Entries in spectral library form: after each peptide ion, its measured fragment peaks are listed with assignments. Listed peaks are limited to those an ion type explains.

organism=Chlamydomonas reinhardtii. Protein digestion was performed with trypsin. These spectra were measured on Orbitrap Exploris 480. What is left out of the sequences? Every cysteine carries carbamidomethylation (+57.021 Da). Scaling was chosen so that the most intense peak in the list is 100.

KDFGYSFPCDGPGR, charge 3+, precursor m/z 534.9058
<pre>
845.382/23 <b7>
758.327/100 <y7>
698.316/31 <b6>
661.272/62 <y6>
611.283/15 <b5>
501.243/37 <y5>
391.198/14 <b3>
386.215/95 <y4>
379.667/68 <y7++>
244.129/19 <b2>
175.120/71 <y1>
158.093/18 <y1-NH3>
</pre>
Confidence: 0.99

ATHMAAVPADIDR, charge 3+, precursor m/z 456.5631
<pre>
686.348/100 <y6>
589.295/96 <y5>
583.266/69 <b6>
565.258/11 <b6-H2O>
555.274/13 <a6>
518.258/57 <y4>
512.229/49 <b5>
441.194/16 <b4>
403.231/40 <y3>
343.678/70 <y6++>
340.144/9 <internal HMA>
310.151/27 <b3>
284.126/15 <internal PAD>
175.120/86 <y1>
158.093/10 <y1-NH3>
155.082/10 <b2-H2O>
</pre>
Confidence: 0.99

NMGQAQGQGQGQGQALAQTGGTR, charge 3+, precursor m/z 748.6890
<pre>
1244.637/14 <y13>
1059.556/47 <y11>
1042.531/10 <y11-NH3>
1002.540/12 <y10>
1000.432/5 <b10>
874.476/61 <y9>
815.349/8 <b8>
803.439/60 <y8>
798.321/6 <b8-NH3>
690.354/100 <y7>
687.294/6 <b7>
630.266/14 <b6>
619.317/38 <y6>
613.245/8 <b6-NH3>
602.292/7 <y6-NH3>
502.208/17 <b5>
491.258/29 <y5>
485.182/5 <b5-NH3>
431.171/12 <b4>
390.210/19 <y4>
385.184/6 <internal GQAQ>
371.167/10 <internal QGQG>
333.189/6 <y3>
314.148/6 <internal QGQ>
303.114/6 <b3>
257.125/12 <internal GQA>
246.091/22 <b2>
243.110/7 <internal GQG>
229.065/5 <b2-NH3>
218.096/19 <a2>
200.104/6 <internal QA>
186.088/29 <internal GQ>
175.119/14 <y1>
158.093/5 <y1-NH3>
</pre>
Confidence: 0.99